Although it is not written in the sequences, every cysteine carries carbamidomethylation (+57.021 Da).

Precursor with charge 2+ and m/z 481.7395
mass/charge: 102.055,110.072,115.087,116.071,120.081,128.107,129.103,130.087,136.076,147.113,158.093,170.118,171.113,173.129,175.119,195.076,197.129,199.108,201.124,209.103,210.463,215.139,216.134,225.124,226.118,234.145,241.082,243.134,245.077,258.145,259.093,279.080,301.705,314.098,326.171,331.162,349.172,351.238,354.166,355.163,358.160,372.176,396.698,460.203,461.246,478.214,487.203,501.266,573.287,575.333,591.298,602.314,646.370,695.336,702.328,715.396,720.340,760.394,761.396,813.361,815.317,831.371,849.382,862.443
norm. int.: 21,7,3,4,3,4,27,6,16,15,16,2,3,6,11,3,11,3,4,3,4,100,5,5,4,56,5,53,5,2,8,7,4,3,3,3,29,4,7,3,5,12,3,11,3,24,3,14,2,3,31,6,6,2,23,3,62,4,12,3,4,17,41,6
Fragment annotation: 215.139 a2 | 720.340 y6 | 234.145 y2 | 243.134 b2 | 849.382 y7 | 591.298 y5 | 349.172 y3 | 129.103 y1-H2O | 478.214 y4 | 702.328 y6-H2O | 102.055 imm. E | 831.371 y7-H2O | 147.113 y1 | 372.176 b3 | 460.203 y4-H2O | 259.093 int(EE) | 354.166 b3-H2O | 130.087 y1-NH3 | 225.124 b2-H2O | 216.134 y2-H2O | 245.077 int(ED) | 241.082 int(EE-H2O) | 358.160 int(LED) | 331.162 y3-H2O | 487.203 int(ELED) | 573.287 y5-H2O
Possible peptides: {"LEELEDSK": "confident, 99%"}
Share of listed intensity explained: 74%
Source protein: Myosin heavy chain, striated muscle-like isoform X1 (LOC116299520, A0A6P8IE54)
Order not shown by the fragments: none

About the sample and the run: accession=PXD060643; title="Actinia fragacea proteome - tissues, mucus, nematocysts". Species of origin: Actinia fragacea. enzyme=trypsin. MS instrument: Q Exactive HF | fragmentation: HCD.